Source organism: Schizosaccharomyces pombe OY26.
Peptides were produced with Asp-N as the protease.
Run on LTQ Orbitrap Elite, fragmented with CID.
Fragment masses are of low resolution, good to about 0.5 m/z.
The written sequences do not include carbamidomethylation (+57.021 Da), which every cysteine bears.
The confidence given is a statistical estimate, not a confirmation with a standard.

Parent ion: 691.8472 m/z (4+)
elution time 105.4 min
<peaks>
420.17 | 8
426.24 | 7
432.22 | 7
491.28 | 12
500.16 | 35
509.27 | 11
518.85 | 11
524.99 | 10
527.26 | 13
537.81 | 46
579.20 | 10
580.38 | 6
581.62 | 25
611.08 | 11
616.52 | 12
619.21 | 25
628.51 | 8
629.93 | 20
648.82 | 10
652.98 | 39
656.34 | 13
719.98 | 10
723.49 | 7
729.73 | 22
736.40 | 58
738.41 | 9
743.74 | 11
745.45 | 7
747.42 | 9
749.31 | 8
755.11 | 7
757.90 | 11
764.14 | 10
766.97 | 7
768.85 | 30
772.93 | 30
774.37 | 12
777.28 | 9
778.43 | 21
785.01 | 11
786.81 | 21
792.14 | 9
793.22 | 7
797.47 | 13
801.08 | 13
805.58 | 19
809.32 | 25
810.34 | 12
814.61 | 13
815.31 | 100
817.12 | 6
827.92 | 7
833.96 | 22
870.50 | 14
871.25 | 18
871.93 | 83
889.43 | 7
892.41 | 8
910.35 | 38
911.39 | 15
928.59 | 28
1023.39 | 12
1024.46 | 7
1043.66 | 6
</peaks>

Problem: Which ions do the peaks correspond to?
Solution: 432.22: y3, 579.20: y4, 809.32: y6, 910.35: y7, 1023.39: y8, 500.16: b9²⁺, 629.93: b11²⁺, 815.31: b15²⁺, 871.93: b16²⁺, 652.98: b18³⁺, 892.41: y7-H2O, 810.34: y6+i, 911.39: y7+i, 1024.46: y8+i

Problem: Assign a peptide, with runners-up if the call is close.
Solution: DRRPASSIDPYLVTGIITETM(+15.99)FEH
Confidence: secure

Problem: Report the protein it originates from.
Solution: Glutamine synthetase (gln1, Q09179), residues 336 to 359.

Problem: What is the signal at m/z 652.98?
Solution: mz=652.98; ion=b18³⁺; description=the first 18 residues (DRRPASSIDPYLVTGIIT), charge 3+